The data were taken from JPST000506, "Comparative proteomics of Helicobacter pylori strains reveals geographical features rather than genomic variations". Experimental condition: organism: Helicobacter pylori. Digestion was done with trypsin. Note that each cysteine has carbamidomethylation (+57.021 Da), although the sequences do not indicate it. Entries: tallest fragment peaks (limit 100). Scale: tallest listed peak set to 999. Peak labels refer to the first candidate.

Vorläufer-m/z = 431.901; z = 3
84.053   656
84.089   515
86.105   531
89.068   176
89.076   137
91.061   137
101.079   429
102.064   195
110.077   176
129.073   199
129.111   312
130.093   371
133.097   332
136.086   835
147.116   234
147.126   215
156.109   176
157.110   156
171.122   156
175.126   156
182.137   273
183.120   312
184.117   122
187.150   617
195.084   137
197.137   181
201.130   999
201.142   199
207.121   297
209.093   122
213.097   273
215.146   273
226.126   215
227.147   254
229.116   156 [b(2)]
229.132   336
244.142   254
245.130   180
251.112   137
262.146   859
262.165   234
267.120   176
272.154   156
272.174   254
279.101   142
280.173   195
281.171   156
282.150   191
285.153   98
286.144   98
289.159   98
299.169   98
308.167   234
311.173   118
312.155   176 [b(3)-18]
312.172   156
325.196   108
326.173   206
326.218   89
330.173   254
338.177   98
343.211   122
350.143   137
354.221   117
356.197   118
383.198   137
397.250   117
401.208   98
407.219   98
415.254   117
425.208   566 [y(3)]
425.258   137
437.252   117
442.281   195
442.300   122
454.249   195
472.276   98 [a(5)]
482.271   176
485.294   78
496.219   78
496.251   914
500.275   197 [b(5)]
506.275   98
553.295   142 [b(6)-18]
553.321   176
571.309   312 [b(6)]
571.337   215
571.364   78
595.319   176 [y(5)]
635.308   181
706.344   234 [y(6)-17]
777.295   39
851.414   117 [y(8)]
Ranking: {"VETLGAQVAYDK": "good"}
Theoretical neutral mass: 1292.6612 Da
Bond coverage: 6 of 11
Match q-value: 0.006
Precursor neutral mass: 1292.681 Da